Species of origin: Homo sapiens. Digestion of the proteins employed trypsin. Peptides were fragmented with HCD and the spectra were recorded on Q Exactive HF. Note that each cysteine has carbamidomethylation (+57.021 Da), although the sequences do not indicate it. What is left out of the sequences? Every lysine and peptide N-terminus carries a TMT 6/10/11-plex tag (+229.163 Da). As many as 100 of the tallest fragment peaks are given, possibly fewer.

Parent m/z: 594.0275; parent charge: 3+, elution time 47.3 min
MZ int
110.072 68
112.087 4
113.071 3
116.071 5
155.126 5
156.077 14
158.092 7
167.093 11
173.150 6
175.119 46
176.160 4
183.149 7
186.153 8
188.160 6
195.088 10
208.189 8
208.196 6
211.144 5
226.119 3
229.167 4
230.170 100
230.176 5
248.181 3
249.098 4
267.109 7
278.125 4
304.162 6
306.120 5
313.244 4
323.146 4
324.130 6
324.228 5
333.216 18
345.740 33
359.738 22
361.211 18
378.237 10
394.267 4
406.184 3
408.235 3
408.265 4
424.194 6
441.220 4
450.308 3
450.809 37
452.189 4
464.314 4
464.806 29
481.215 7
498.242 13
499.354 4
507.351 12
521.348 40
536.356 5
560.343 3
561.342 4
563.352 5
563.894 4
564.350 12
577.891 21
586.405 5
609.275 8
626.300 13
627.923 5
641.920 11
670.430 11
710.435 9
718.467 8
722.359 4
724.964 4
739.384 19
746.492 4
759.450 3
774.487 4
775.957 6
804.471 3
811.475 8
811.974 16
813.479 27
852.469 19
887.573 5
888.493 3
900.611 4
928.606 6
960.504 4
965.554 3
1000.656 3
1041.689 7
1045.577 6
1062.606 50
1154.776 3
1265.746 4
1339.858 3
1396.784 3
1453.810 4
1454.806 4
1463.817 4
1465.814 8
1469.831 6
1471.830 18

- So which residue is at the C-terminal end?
  The residue is arginine (R).

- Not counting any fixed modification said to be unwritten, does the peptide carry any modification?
  No, none.

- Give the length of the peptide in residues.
  Number of residues: 11.

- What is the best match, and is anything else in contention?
  MKPILLQGHER (confidence 99%)

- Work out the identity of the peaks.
  * 230.170 = tag ion
* 110.072 = immonium H
* 1062.606 = y9
* 175.119 = y1
* 521.348 = b5(2+)
* 464.806 = b4(2+)
* 359.738 = b2(2+)
* 577.891 = b6(2+)
* 852.469 = y7
* 739.384 = y6
* 361.211 = b1
* 333.216 = a1
* 626.300 = y5
* 498.242 = y4
* 670.430 = b8(2+)
* 641.920 = b7(2+)
* 167.093 = internal GH-CO
* 195.088 = internal GH
* 710.435 = y10(2+)
* 718.467 = b2
* 609.275 = y5-NH3
* 1041.689 = b5
* 267.109 = internal HE
* 481.215 = y4-NH3
* 183.149 = internal PI-CO
* 158.092 = y1-NH3
* 324.130 = internal GHE
* 1045.577 = y9-NH3
* 928.606 = b4
* 304.162 = y2
* 424.194 = y3-NH3
* 211.144 = internal PI
* 306.120 = internal GHE-H2O
* 324.228 = internal PIL
* 408.265 = b3(2+)
* 900.611 = a4
* 112.087 = immonium R-NH3
* 249.098 = internal HE-H2O
* 323.146 = internal QGH
* 441.220 = y3
* 452.189 = internal QGHE
* 722.359 = y6-NH3
* 965.554 = y8
* 1339.858 = b8
* 1154.776 = b6

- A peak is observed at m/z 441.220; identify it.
  The peak at m/z 441.220 belongs to y3, i.e. the last 3 residues (HER), charge 1+.